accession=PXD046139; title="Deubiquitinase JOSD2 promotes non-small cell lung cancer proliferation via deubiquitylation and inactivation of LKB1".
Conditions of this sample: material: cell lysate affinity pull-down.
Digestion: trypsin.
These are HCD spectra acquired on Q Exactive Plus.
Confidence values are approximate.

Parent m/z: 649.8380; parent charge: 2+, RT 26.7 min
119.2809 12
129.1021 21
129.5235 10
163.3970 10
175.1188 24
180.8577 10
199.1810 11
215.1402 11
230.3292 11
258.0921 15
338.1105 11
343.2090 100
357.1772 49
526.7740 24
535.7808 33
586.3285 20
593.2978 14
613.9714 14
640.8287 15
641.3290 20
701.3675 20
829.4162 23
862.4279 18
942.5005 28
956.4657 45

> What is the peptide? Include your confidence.
- LDQLQDKDPAR [0.99]

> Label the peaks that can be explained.
175.1188,y1
343.2090,y3
586.3285,y5
829.4162,y7
942.5005,y8
535.7808,y9^2
593.2978,y10^2
357.1772,b3
956.4657,b8
526.7740,y9-18^2
640.8287,precursor-18^2
641.3290,precursor-17^2

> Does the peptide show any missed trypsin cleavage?
1, on the C-terminal side of K7.